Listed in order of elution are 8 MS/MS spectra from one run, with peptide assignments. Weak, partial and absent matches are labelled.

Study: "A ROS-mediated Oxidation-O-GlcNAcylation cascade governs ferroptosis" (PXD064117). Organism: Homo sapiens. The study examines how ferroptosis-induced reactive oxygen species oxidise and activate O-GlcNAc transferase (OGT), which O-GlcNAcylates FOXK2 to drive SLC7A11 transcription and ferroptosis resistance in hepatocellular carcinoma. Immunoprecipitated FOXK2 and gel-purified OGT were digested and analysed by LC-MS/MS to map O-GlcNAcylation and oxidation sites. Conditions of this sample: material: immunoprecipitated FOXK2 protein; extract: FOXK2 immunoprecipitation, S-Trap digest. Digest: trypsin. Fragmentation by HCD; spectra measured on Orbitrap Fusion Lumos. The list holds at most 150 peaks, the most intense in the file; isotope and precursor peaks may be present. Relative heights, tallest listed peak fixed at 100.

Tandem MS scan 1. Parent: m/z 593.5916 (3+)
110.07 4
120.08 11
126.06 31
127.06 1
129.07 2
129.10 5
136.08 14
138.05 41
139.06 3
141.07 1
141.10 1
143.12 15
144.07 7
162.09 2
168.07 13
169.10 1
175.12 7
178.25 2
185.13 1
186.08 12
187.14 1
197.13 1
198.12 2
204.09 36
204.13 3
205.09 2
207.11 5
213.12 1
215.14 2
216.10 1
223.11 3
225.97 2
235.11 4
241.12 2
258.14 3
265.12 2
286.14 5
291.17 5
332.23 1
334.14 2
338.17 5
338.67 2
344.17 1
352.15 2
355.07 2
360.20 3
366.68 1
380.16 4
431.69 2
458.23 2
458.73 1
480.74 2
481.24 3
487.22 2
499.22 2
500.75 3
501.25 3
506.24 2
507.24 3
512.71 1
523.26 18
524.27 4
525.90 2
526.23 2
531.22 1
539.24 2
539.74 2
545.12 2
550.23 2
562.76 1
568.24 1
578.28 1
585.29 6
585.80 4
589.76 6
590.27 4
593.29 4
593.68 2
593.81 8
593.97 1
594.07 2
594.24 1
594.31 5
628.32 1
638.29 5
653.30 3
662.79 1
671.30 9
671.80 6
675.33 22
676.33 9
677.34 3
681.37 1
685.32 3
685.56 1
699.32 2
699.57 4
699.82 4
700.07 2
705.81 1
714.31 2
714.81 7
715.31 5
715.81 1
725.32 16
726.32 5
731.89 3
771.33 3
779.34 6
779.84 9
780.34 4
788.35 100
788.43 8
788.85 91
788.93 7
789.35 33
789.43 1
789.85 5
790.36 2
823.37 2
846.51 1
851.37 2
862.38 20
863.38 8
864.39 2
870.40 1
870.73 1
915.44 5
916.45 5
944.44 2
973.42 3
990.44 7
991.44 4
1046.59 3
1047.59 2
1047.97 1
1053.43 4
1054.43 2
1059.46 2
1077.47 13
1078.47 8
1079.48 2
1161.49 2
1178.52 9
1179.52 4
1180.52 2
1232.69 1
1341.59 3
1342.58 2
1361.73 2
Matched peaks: y1 +R = 175.12; y3 +GQ = 360.20; y4 +Y = 523.26; y5 +D = 638.29; y6 +S = 725.32; y7 +H = 862.38; y7++ = 431.69; y8 +Q = 990.44; y9 +S = 1077.47; y9++ = 539.24; y10 +T = 1178.52; y10++ = 589.76; y11 +Y = 1341.59; y11++ = 671.30; y12++ +S = 714.81; b2 +FS = 235.11; b4 +YT = 499.22; b6 +SQ = 714.31; b7 +H = 851.37; b9 +SD = 1053.43; y4-NH3 = 506.24; y8-NH3 = 973.42; y8-NH3++ = 487.22; y9-H2O = 1059.46; y10-NH3 = 1161.49; b3-H2O = 380.16; b5-H2O = 568.24; a2 = 207.11; a7 = 823.37; HexNAc fragment = 138.05; HexNAc fragment = 144.07; HexNAc-2H2O = 168.07; HexNAc-H2O = 186.08; HexNAc = 204.09; Y0+++ = 525.90; Y0++ = 788.35; SQ internal = 216.10; YT internal = 265.12; SYT-H2O internal = 334.14; SYT internal = 352.15; H immonium = 110.07; F immonium = 120.08; Y immonium = 136.08; HexNAc fragment isotope = 139.06; HexNAc isotope = 205.09; y4 isotope = 524.27; Y0+++ isotope = 526.23; y9++ isotope = 539.74; y10++ isotope = 590.27; y11++ isotope = 671.80; y12++ isotope = 715.31; y12++ 2nd isotope = 715.81; y6 isotope = 726.32; Y0++ isotope = 788.85; Y0++ 2nd isotope = 789.35; Y0++ 3rd isotope = 789.85; y7 isotope = 863.38; y7 2nd isotope = 864.39; y8 isotope = 991.44; b9 isotope = 1054.43; y9 isotope = 1078.47; y9 2nd isotope = 1079.48; y10 isotope = 1179.52; y10 2nd isotope = 1180.52; y11 isotope = 1342.58
Suggested sequence: FSYTSQHSDYGQR, carrying O-linked sugar of composition HexNAc1 (+203.079 Da) at an undetermined site - probable

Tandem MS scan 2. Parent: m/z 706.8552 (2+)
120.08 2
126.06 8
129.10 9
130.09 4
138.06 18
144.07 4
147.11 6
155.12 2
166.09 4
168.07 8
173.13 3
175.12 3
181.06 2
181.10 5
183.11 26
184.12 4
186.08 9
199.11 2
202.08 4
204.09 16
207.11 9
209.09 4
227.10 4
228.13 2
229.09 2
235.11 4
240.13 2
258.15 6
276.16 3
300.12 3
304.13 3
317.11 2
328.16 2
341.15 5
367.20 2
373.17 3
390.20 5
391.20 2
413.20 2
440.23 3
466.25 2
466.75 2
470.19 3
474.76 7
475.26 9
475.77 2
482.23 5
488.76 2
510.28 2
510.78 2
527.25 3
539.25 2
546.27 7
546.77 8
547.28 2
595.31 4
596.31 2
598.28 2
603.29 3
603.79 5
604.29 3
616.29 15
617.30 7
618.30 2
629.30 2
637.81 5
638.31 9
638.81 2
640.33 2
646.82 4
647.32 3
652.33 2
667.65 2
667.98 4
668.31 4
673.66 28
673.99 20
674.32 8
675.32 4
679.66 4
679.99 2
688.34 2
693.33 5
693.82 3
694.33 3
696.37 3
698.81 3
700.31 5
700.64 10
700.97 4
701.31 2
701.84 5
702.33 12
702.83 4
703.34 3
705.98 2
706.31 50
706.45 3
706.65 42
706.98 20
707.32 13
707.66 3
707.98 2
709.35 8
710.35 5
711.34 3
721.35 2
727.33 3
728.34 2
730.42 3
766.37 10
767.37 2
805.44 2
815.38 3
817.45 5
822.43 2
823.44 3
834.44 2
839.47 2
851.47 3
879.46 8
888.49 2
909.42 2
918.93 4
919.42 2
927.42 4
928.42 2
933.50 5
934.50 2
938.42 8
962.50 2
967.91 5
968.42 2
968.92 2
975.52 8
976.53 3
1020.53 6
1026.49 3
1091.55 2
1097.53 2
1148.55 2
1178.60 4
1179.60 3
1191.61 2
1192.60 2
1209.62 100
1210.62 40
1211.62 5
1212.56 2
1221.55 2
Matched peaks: -
Suggested sequence: unidentified

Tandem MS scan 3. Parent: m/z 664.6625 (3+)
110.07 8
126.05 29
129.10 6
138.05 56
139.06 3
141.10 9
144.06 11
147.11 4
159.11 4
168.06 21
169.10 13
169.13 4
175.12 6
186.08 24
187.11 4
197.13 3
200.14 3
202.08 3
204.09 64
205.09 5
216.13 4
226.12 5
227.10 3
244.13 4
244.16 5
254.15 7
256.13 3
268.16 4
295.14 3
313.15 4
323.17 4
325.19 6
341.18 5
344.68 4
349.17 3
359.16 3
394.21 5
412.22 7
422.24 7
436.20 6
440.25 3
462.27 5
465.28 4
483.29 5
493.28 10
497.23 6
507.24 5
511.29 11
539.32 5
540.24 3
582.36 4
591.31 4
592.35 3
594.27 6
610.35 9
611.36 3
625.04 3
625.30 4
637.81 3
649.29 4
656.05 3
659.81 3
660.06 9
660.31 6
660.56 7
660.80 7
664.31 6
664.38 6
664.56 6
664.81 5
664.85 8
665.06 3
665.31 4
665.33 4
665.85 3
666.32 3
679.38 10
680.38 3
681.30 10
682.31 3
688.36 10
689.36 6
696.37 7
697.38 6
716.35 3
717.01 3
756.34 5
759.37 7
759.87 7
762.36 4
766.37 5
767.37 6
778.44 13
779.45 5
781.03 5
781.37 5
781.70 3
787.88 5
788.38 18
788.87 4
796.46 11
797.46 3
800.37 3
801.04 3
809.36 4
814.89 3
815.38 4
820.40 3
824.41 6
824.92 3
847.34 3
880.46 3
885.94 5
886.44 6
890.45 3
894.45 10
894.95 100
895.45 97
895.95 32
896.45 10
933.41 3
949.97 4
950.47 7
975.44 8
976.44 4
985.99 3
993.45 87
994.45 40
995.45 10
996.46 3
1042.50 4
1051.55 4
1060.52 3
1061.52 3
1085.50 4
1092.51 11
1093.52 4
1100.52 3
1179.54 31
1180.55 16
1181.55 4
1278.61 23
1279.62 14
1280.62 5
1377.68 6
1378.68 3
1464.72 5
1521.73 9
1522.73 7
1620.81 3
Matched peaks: y1 +K = 147.11; y3 +SD = 349.17; y4 +S = 436.20; y5 +A = 507.24; y6 +S = 594.27; y7 +S = 681.30; y8 +Q = 809.36; y10 +PS = 993.45; y10++ = 497.23; y11 +V = 1092.51; y12 +S = 1179.54; y13 +V = 1278.61; y14 +V = 1377.68; y15 +S = 1464.72; y16 +G = 1521.73; y17 +V = 1620.81; b2 +AP = 169.10; b3 +V = 268.16; b4 +G = 325.19; b5 +S = 412.22; b6 +V = 511.29; b7 +V = 610.35; b8 +S = 697.38; b9 +V = 796.46; y1-H2O = 129.10; y2-H2O = 244.13; y10-H2O = 975.44; b5-H2O = 394.21; b6-H2O = 493.28; b8-H2O = 679.38; b9-H2O = 778.44; a2 = 141.10; a6 = 483.29; a7 = 582.36; HexNAc fragment = 138.05; HexNAc fragment = 144.06; HexNAc-2H2O = 168.06; HexNAc-H2O = 186.08; HexNAc = 204.09; Y0++ = 894.95; SV-CO internal = 159.11; PV-CO internal = 169.13; SV internal = 187.11; PV internal = 197.13; PVG internal = 254.15; PSQ-H2O internal = 295.14; PSQ internal = 313.15; PVGS internal = 341.18; PVGSV internal = 440.25; PVGSVV internal = 539.32; HexNAc fragment isotope = 139.06; HexNAc isotope = 205.09; b7 isotope = 611.36; b8-H2O isotope = 680.38; y7 isotope = 682.31; b9-H2O isotope = 779.45; b9 isotope = 797.46; Y0++ isotope = 895.45; Y0++ 2nd isotope = 895.95; Y0++ 3rd isotope = 896.45; y10-H2O isotope = 976.44; y10 isotope = 994.45; y10 2nd isotope = 995.45; y10 3rd isotope = 996.46; y11 isotope = 1093.52; y12 isotope = 1180.55; y12 2nd isotope = 1181.55; y13 isotope = 1279.62; y13 2nd isotope = 1280.62; y14 isotope = 1378.68; y16 isotope = 1522.73
Suggested sequence: APVGSVVSVPSQSSASSDK with O-linked sugar of composition HexNAc1 (+203.079 Da); the site is not settled - probable

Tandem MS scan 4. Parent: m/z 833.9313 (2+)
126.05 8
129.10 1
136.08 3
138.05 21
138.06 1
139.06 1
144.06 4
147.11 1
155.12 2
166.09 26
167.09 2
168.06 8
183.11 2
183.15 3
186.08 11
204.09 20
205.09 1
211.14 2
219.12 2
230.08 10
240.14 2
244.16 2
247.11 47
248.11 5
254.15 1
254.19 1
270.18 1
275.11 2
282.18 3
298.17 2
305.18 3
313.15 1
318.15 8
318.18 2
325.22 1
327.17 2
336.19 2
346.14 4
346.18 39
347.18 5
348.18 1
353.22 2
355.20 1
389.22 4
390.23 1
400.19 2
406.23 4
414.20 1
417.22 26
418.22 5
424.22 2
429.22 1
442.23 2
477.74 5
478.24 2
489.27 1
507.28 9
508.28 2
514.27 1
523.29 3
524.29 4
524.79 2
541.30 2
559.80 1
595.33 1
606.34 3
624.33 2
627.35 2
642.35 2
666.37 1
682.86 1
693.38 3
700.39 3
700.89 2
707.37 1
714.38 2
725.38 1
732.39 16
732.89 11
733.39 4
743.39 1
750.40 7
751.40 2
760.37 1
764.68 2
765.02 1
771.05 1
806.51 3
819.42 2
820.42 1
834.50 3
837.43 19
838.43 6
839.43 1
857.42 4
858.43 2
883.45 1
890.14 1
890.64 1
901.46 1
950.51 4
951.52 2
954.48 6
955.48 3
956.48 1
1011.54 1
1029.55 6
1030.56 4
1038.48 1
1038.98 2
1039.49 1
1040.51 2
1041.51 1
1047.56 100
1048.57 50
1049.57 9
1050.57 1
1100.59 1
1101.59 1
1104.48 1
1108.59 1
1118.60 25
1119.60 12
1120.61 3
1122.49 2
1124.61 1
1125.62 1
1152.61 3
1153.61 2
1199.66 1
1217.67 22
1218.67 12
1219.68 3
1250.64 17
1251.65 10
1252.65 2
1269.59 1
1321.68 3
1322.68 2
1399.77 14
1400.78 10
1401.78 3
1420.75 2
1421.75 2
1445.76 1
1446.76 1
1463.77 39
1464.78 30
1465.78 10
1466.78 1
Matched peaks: y1 +K = 147.11; y3 +GT = 305.18; y4 +T = 406.23; y5 +T = 507.28; y6 +V = 606.34; y7 +S = 693.38; y8 +G = 750.40; y9 +S = 837.43; y10 +I = 950.51; y11 +P = 1047.56; y11++ = 524.29; y12 +A = 1118.60; y13 +V = 1217.67; b2 +VM[+15.9949] = 247.11; b3 +V = 346.18; b4 +A = 417.22; b6 +PI = 627.35; b7 +S = 714.38; y1-H2O = 129.10; y8-H2O = 732.39; y9-H2O = 819.42; y11-H2O = 1029.55; b2-CH4SO = 183.11; b3-CH4SO = 282.18; b4-CH4SO = 353.22; a2 = 219.12; a3 = 318.18; a4 = 389.22; HexNAc fragment = 138.05; HexNAc fragment = 144.06; HexNAc-2H2O = 168.06; HexNAc-H2O = 186.08; HexNAc = 204.09; Y0 = 1463.77; PI-CO internal = 183.15; PI internal = 211.14; PIS internal = 298.17; M[+15.9949]VA internal = 318.15; PISG internal = 355.20; PISGS internal = 442.23; PISGSV internal = 541.30; HexNAc fragment isotope = 139.06; HexNAc isotope = 205.09; b2 isotope = 248.11; b3 isotope = 347.18; a4 isotope = 390.23; b4 isotope = 418.22; y5 isotope = 508.28; y11++ isotope = 524.79; y8-H2O isotope = 733.39; y8 isotope = 751.40; y9-H2O isotope = 820.42; y9 isotope = 838.43; y9 2nd isotope = 839.43; y10 isotope = 951.52; y11-H2O isotope = 1030.56; y11 isotope = 1048.57; y11 2nd isotope = 1049.57; y11 3rd isotope = 1050.57; y12 isotope = 1119.60; y12 2nd isotope = 1120.61; y13 isotope = 1218.67; y13 2nd isotope = 1219.68; Y0 isotope = 1464.78; Y0 2nd isotope = 1465.78; Y0 3rd isotope = 1466.78
Suggested sequence: VM[+15.9949]VAPISGSVTTGTK with O-linked sugar of composition HexNAc1 (+203.079 Da); the site is not settled - probable

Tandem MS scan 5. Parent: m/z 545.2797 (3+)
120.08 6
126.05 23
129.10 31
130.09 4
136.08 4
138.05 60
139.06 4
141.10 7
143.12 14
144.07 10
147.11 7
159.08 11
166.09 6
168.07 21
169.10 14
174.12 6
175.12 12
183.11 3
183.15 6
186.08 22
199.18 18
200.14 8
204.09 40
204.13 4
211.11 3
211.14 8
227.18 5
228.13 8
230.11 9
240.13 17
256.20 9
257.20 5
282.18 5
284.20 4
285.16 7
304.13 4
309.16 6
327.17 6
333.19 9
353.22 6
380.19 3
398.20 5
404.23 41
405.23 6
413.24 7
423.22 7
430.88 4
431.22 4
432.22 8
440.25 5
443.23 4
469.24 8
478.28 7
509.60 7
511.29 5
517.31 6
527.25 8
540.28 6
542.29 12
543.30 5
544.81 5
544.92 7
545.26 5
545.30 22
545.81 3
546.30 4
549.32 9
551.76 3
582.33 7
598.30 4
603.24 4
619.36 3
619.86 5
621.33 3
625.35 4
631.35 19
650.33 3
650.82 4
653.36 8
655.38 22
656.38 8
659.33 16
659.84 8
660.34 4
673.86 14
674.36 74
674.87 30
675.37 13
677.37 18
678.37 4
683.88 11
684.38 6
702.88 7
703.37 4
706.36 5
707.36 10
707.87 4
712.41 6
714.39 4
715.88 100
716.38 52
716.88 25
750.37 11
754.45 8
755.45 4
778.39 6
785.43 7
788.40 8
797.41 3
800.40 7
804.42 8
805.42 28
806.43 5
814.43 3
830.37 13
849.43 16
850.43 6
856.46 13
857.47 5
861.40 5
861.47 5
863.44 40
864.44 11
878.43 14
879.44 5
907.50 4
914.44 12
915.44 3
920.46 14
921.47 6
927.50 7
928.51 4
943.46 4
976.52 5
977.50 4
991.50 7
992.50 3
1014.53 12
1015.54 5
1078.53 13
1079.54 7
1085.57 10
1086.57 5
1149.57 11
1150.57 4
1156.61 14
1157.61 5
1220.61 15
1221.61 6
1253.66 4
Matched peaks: y1 +R = 175.12; y3 +SA = 333.19; y4 +A = 404.23; y5 +L = 517.31; y6 +N = 631.35; y7 +M[+15.9949] = 778.39; y8 +A = 849.43; y9 +A = 920.46; y10 +A = 991.50; y11 +S = 1078.53; y12 +A = 1149.57; y13 +A = 1220.61; y14++ +P = 659.33; b2 +IP = 211.14; b3 +A = 282.18; b4 +A = 353.22; b5 +S = 440.25; b6 +A = 511.29; b7 +A = 582.33; b8 +A = 653.36; b9 +M[+15.9949] = 800.40; b10 +N = 914.44; y7-CH4SO = 714.39; y8-CH4SO = 785.43; y9-CH4SO = 856.46; y10-CH4SO = 927.50; y11-CH4SO = 1014.53; y12-CH4SO = 1085.57; y13-CH4SO = 1156.61; y14-CH4SO = 1253.66; y14-NH3++ = 650.82; a2 = 183.15; HexNAc fragment = 138.05; HexNAc fragment = 144.07; HexNAc-2H2O = 168.07; HexNAc-H2O = 186.08; HexNAc = 204.09; Y0++ = 715.88; PA-CO internal = 141.10; AS internal = 159.08; PA internal = 169.10; NL-CO internal = 200.14; NL internal = 228.13; AAS internal = 230.11; PAA internal = 240.13; PAAS internal = 327.17; PAASA internal = 398.20; PAASAA internal = 469.24; HexNAc fragment isotope = 139.06; y4 isotope = 405.23; y14++ isotope = 659.84; y14++ 2nd isotope = 660.34; Y0++ isotope = 716.38; Y0++ 2nd isotope = 716.88; y8 isotope = 850.43; y9-CH4SO isotope = 857.47; b10 isotope = 915.44; y9 isotope = 921.47; y10-CH4SO isotope = 928.51; y10 isotope = 992.50; y11-CH4SO isotope = 1015.54; y11 isotope = 1079.54; y12-CH4SO isotope = 1086.57; y12 isotope = 1150.57; y13-CH4SO isotope = 1157.61; y13 isotope = 1221.61
Suggested sequence: IPAASAAAM[+15.9949]NLASAR plus O-linked sugar of composition HexNAc1 (+203.079 Da), site not determined - probable

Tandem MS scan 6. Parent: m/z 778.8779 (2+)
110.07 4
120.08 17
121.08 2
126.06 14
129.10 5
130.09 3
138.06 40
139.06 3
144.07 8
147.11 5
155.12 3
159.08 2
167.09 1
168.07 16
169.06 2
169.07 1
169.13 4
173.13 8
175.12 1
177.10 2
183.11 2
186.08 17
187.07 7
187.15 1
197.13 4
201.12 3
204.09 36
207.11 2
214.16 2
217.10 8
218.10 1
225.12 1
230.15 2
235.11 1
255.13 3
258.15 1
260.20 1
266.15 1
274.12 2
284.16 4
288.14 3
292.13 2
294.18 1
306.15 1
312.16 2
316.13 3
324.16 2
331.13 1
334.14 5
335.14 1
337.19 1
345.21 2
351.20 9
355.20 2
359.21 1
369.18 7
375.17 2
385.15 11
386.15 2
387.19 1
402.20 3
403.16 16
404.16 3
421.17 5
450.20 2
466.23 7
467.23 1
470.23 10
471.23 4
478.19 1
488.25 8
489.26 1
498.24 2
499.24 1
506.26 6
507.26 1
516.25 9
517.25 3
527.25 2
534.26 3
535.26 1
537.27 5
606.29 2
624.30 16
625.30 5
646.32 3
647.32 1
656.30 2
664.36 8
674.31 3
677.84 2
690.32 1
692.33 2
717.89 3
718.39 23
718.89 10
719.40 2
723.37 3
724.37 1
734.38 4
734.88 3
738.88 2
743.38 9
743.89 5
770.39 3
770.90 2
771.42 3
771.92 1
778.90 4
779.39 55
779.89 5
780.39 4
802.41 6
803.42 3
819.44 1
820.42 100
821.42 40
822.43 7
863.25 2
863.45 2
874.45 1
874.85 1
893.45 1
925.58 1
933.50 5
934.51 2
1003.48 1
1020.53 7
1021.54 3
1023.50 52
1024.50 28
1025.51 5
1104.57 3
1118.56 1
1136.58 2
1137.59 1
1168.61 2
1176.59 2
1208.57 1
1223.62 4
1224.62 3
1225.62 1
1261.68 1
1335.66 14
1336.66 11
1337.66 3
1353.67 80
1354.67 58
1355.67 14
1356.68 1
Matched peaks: y1 +K = 147.11; y2 +F = 294.18; y3 +G = 351.20; y4 +D = 466.23; y5 +A = 537.27; y6 +S = 624.30; y7 +V = 723.37; y8 +P = 820.42; y9 +I = 933.50; y10 +S = 1020.53; b2 +EG = 187.07; b3 +F = 334.14; b4 +S = 421.17; b5 +I = 534.26; b10 = 1003.48; y1-H2O = 129.10; y1-NH3 = 130.09; y6-H2O = 606.29; y8-H2O = 802.41; y8-NH3++ = 402.20; b2-H2O = 169.06; b3-H2O = 316.13; b4-H2O = 403.16; b5-H2O = 516.25; a2 = 159.08; a3 = 306.15; a5 = 506.26; HexNAc fragment = 138.06; HexNAc fragment = 144.07; HexNAc-2H2O = 168.07; HexNAc-H2O = 186.08; HexNAc = 204.09; Y0 = 1353.67; PV-CO internal = 169.13; SI-CO internal = 173.13; SI-H2O internal = 183.11; PV internal = 197.13; SI internal = 201.12; FS-CO internal = 207.11; FS-H2O internal = 217.10; FS internal = 235.11; VSA internal = 258.15; PVS-H2O internal = 266.15; GFS-H2O internal = 274.12; PVS internal = 284.16; GFS internal = 292.13; SADG internal = 331.13; PVSA internal = 355.20; PVSAD internal = 470.23; PVSADG internal = 527.25; F immonium = 120.08; F immonium isotope = 121.08; HexNAc fragment isotope = 139.06; HexNAc-2H2O isotope = 169.07; FS-H2O internal isotope = 218.10; b3 isotope = 335.14; b4-H2O isotope = 404.16; y4 isotope = 467.23; PVSAD internal isotope = 471.23; a5 isotope = 507.26; b5-H2O isotope = 517.25; b5 isotope = 535.26; y6 isotope = 625.30; y7 isotope = 724.37; y8-H2O isotope = 803.42; y8 isotope = 821.42; y8 2nd isotope = 822.43; y9 isotope = 934.51; y10 isotope = 1021.54; Y0 isotope = 1354.67; Y0 2nd isotope = 1355.67; Y0 3rd isotope = 1356.68
Suggested sequence: EGFSIPVSADGFK and O-linked sugar of composition HexNAc1 (+203.079 Da), position not fixed by the fragments - probable

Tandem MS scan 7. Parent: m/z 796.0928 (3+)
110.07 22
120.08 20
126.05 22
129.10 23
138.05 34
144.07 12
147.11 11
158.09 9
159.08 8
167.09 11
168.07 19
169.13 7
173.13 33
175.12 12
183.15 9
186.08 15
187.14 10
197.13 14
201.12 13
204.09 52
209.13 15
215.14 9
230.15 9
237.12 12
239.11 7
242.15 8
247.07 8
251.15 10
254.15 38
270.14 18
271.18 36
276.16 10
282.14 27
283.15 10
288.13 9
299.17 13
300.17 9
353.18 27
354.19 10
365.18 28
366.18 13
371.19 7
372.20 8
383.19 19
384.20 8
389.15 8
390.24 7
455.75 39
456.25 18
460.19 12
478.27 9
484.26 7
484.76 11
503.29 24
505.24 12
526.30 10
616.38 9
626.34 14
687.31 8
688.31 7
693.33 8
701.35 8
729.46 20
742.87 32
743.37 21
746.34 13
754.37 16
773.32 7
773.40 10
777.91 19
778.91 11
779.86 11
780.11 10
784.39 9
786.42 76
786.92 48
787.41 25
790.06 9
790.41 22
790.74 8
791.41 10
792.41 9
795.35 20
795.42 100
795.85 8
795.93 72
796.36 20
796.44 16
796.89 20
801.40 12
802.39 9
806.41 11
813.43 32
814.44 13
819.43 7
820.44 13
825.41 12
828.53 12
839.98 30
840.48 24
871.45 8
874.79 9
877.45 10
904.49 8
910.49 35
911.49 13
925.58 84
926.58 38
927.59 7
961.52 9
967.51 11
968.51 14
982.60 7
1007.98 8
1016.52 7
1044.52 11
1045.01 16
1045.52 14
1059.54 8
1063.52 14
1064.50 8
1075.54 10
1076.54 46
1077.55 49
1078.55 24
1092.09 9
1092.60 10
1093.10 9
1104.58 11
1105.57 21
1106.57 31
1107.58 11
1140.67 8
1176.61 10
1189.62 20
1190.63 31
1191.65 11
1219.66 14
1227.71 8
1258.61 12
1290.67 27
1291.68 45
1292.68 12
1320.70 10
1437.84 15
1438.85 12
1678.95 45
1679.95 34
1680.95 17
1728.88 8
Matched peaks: y1 +R = 175.12; y4 +TVQ = 503.29; y5 +I = 616.38; y6 +L = 729.46; y7 +V = 828.53; y8 +P = 925.58; y13 = 1437.84; y16 +PGS = 1678.95; y16++ = 839.98; b5 = 505.24; b8 +PGS = 746.34; b13 = 1258.61; y1-NH3 = 158.09; HexNAc fragment = 138.05; HexNAc fragment = 144.07; HexNAc-2H2O = 168.07; HexNAc-H2O = 186.08; HexNAc = 204.09; Y0++ = 1092.09; F immonium = 120.08; y16++ isotope = 840.48; y8 isotope = 926.58; y8 2nd isotope = 927.59; Y0++ isotope = 1092.60; Y0++ 2nd isotope = 1093.10; y13 isotope = 1438.85; y16 isotope = 1679.95; y16 2nd isotope = 1680.95
Suggested sequence: FAQSAPGSPLSSQPVLITVQR with O-linked sugar of composition HexNAc1 (+203.079 Da); the site is not settled - probable

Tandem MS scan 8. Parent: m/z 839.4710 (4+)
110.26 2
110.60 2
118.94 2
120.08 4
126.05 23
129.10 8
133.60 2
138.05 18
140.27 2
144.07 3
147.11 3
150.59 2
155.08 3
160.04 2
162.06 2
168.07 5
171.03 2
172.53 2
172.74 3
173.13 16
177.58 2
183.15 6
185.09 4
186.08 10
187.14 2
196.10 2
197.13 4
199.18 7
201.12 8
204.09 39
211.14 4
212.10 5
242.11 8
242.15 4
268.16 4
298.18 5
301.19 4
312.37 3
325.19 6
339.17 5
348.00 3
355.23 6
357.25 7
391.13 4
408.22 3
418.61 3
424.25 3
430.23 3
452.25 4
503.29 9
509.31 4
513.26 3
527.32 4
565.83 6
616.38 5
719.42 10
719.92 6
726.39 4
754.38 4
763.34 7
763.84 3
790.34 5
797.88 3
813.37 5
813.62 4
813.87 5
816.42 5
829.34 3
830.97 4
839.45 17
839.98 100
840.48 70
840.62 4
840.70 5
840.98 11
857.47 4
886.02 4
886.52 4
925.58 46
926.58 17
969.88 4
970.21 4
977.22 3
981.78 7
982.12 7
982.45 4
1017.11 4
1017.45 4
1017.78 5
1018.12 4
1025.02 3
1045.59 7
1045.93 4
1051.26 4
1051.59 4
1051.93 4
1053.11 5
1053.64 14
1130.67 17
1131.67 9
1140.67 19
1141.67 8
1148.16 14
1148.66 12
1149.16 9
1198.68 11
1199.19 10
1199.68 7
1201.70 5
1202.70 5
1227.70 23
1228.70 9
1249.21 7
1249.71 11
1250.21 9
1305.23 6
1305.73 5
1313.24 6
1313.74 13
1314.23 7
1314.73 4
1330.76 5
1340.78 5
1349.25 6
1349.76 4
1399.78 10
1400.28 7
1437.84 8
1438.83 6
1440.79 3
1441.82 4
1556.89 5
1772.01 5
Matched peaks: -
Suggested sequence: unassigned